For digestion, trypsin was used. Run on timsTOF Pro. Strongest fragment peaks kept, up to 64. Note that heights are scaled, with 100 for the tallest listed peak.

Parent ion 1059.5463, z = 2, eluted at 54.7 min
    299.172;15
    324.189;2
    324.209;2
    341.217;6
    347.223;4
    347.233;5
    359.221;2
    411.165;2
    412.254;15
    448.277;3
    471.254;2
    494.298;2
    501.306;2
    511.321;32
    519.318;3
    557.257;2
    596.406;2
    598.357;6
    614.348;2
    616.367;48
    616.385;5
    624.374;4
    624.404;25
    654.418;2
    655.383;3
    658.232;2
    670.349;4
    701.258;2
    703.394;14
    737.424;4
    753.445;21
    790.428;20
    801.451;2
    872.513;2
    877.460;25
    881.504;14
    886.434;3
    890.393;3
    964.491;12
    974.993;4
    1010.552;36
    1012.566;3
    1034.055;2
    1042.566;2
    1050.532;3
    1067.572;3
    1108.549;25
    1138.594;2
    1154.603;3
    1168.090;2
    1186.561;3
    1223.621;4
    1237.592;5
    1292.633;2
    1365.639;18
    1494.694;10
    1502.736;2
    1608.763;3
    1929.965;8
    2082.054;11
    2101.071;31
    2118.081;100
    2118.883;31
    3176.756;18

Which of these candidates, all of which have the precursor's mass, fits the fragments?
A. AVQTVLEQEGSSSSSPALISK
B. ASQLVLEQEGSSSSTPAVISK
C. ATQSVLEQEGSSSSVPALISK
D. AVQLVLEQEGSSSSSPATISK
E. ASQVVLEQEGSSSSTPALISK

Pick D, AVQLVLEQEGSSSSSPATISK. Number of matched b and y ions: 2 for A, 1 for B, 1 for C, 22 for D and 2 for E.

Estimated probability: 0.99
Matched peaks:
299.172  b3
341.217  int(VQL)
347.233  y3
412.254  b4
448.277  y4
494.298  b5-NH3
501.306  y5-H2O
511.321  b5
519.318  y5
598.357  y6-H2O
616.367  y6
624.404  b6
703.394  y7
753.445  b7
790.428  y8
877.460  y9
881.504  b8
964.491  y10
1010.552  b9
1050.532  p-H2O^2+
1067.572  b10
1108.549  y12
1154.603  b11
1223.621  b12-H2O
1237.592  y13
1365.639  y14
1494.694  y15
1502.736  b15
1929.965  y19-H2O
2118.081  p